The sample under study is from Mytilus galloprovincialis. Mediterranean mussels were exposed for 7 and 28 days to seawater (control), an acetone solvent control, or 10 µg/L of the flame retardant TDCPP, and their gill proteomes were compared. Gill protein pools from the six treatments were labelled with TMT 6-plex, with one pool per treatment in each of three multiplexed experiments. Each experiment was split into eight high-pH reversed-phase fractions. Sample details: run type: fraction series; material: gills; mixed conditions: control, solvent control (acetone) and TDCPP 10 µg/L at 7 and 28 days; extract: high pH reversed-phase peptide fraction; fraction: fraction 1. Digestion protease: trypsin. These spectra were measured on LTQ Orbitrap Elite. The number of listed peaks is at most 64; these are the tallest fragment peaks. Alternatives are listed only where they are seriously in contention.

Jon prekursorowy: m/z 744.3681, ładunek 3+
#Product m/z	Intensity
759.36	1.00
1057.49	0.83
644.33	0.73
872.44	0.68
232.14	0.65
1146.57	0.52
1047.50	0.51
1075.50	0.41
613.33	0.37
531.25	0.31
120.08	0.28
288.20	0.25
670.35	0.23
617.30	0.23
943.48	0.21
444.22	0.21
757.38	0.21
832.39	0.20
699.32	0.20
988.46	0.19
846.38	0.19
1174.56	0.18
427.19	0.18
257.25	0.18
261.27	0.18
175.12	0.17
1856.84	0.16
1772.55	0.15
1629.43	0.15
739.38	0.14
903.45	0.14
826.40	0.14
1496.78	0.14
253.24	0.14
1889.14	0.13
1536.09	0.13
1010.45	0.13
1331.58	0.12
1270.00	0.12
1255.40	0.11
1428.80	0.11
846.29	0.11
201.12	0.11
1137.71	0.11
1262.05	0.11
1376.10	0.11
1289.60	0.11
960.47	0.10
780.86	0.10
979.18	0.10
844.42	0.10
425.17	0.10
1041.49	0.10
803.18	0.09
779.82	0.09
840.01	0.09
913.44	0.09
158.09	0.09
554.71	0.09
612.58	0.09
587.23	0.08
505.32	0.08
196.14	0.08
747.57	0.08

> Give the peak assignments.
* 158.09 = y1-NH3+
* 175.12 = y1+
* 201.12 = internal LS
* 232.14 = y2+
* 427.19 = y4-NH3+
* 444.22 = y4+
* 531.25 = y5+
* 613.33 = b5+
* 644.33 = y6+
* 670.35 = b6+
* 739.38 = b7-H2O+
* 757.38 = b7+
* 759.36 = y7+
* 826.40 = b8-H2O+
* 844.42 = b8+
* 872.44 = y8+
* 913.44 = b9-H2O+
* 943.48 = y9+
* 988.46 = b10+
* 1047.50 = a11+
* 1057.49 = b11-H2O+
* 1075.50 = b11+
* 1146.57 = a12+
* 1174.56 = b12+

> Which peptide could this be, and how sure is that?
IRDLDGSSSGSVNAIDLSPDGR (0.99)

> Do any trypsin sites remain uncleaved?
1, on the C-terminal side of R2.

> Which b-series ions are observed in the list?
b5, b6, b7, b8, b10, b11 and b12.

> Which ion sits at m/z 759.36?
The signal at m/z 759.36 is annotated y7+: the last 7 residues (DLSPDGR), charge 1+.

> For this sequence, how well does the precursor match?
The deviation from the calculated m/z of 744.3681 is 0.0 ppm.